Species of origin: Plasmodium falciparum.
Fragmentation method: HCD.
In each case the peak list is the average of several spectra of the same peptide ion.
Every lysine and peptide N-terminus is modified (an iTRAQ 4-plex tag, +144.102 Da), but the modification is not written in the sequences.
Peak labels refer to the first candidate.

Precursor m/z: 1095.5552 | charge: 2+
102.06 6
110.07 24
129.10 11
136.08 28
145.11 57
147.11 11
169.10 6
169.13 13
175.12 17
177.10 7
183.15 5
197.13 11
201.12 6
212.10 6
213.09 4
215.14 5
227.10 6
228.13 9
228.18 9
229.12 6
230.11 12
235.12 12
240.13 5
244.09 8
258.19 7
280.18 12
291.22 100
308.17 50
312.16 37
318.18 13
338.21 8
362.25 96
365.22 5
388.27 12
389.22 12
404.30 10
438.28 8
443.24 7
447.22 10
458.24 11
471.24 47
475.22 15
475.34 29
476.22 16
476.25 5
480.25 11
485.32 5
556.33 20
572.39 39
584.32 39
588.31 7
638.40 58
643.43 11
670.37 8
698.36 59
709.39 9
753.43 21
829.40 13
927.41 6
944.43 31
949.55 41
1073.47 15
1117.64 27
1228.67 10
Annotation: 291.22 [y1 +K]; 362.25 [y2 +A]; 475.34 [y3 +I]; 638.40 [y4 +Y]; 753.43 [y5 +D]; 949.55 [y7 +PV]; 1117.64 [y9 +PA]; 308.17 [b1 +Y]; 471.24 [b2 +Y]; 584.32 [b3 +L]; 698.36 [b4 +N]; 829.40 [b5 +M]; 944.43 [b6 +D]; 1073.47 [b7 +E]; 1228.67 [y10-H2O]; 927.41 [b6-NH3]; 280.18 [a1]; 443.24 [a2]; 556.33 [a3]; 670.37 [a4]; 169.10 [int(PA)]; 169.13 [int(PV-CO)]; 197.13 [int(PV)]; 227.10 [int(EP)]; 228.13 [int(LN)]; 312.16 [int(PVD)]; 365.22 [int(PAPV)]; 475.22 [int(PVDY)]; 480.25 [int(PAPVD)]; 588.31 [int(PVDYI)]; 102.06 [immonium E]; 136.08 [immonium Y]; 145.11 [tag ion]
ID: YYLNMDEPAPVDYIAK [99%]
Modified residues: only the fixed ones
Chemical formula: C96[13C]6H152N20[15N]2O29S
Backbone bonds with an ion: 13 of 15
Order not shown by the fragments: P8-A9, P10-V11